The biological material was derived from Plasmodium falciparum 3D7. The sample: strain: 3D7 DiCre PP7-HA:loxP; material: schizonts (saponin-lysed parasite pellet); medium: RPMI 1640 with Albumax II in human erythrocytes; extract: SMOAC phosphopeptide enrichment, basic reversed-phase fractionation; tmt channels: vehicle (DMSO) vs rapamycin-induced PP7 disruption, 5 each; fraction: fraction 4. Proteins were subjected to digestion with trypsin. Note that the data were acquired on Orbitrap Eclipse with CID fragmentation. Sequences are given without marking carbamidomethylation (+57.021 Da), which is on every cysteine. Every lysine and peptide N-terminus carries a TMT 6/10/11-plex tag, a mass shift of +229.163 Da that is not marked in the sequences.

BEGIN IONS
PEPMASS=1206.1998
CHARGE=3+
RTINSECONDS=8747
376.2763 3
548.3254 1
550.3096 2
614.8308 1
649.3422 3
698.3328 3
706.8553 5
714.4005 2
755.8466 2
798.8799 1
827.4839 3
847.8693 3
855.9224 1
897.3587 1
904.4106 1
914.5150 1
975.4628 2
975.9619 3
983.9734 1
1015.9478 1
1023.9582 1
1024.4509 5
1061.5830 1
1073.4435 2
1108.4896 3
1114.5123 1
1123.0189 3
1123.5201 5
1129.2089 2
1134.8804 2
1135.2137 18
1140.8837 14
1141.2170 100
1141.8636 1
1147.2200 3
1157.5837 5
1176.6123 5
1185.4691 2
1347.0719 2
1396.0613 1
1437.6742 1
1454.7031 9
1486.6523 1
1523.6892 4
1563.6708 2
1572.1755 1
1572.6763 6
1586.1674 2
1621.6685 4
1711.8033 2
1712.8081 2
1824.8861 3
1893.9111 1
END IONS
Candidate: EQNLLSFDYDQEIS[+79.9663]DDS[+79.9663]ETFFRGDK 98%
Formula: C146[13C]8H230N34[15N]2O60P2; Monoisotopic mass: 3615.5737 Da; Cleavages seen: 14 of 24; From protein: Peptidyl-prolyl cis-trans isomerase (PF3D7_1423200, Q8ILM0); Location: 207-231; Taxon: Plasmodium falciparum; Residues whose order the peaks leave open: E1-L4, Y9-D10, Q11-E12, S14-D15, T19-R22, G23-D24
Fragment ions: 376.2763 is y1, 548.3254 is y3, 550.3096 is y7 2+, 614.8308 is y8 2+, 698.3328 is y9 2+, 755.8466 is y10 2+, 714.4005 is b4, 827.4839 is b5, 914.5150 is b6, 1061.5830 is b7, 1176.6123 is b8, 1454.7031 is b10, 1711.8033 is b12, 1824.8861 is b13, 649.3422 is y9-H3PO4 2+, 706.8553 is y10-H3PO4 2+, 847.8693 is y12-H3PO4 2+, 904.4106 is y13-H3PO4 2+, 1073.4435 is y15-NH3 2+, 1437.6742 is b10-NH3, 1893.9111 is b14-H3PO4, 1572.1755 is b24-H3PO4 2+, 1712.8081 is b12 isotope